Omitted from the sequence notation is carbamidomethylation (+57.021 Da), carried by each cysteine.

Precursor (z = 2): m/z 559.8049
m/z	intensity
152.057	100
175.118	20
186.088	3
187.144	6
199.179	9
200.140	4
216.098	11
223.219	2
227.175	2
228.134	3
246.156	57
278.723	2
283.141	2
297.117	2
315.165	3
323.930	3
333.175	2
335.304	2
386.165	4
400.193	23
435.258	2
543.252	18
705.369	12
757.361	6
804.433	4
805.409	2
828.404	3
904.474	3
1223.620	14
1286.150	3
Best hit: TNVVQSMLAR
How sure: 0.95
Chemical formula: C46H83N15O15S
Calculated mass: 1117.5914 Da
Precursor mass error: +3.5 ppm
Cleavages seen: 5 of 9
Measured neutral mass: 1117.595 Da
Labelled peaks: 175.118 is y1, 216.098 is b2, 246.156 is y2, 315.165 is b3, 705.369 is y6, 804.433 is y7

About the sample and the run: organism=Caenorhabditis elegans. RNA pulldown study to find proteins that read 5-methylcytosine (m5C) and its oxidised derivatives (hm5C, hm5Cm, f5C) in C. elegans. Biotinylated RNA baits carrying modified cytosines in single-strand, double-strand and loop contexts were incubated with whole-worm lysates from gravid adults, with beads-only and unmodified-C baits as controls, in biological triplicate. Recorded for this sample: material: whole worm lysate, RNA bait pulldown; time: gravid adult; medium: NGM plates with E. coli HB101. enzyme=trypsin. Run on Q Exactive. Where isotope peaks gave a fragment's charge, it was converted to its singly charged m/z.